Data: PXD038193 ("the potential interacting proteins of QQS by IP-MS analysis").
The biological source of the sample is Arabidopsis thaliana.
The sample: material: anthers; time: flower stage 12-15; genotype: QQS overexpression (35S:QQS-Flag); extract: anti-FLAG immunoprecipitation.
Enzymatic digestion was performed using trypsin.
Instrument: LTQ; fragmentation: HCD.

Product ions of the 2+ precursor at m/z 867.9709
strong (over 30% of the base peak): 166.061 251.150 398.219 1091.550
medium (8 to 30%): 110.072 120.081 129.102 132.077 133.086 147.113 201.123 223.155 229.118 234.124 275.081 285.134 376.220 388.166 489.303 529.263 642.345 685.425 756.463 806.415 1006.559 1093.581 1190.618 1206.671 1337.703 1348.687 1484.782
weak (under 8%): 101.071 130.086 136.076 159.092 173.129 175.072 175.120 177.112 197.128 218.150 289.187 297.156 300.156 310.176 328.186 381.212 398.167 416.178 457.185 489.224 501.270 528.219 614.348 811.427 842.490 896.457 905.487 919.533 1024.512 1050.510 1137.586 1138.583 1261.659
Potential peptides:
- IHFMLSSYAPVISAAK [0.99]
Molecular formula: C81H127N19O21S
Error: +5.6 ppm
Explained intensity: 59%
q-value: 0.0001
Precursor neutral mass: 1733.927 Da
Identified fragments: 147.11: y1; 218.15: y2; 289.19: y3; 376.22: y4; 489.30: y5; 685.43: y7; 756.46: y8; 919.53: y9; 1006.56: y10; 1093.58: y11; 1206.67: y12; 1337.70: y13; 1484.78: y14; 811.43: y15 2+; 251.15: b2; 398.22: b3; 529.26: b4; 642.35: b5; 1050.51: b9; 129.10: y1-H2O; 130.09: y1-NH3; 201.12: y2-NH3; 223.16: a2; 614.35: a5; 175.07: SS internal; 197.13: PV internal; 285.13: HF internal; 416.18: HFM internal; 110.07: imm(H); 120.08: imm(F); 136.08: imm(Y)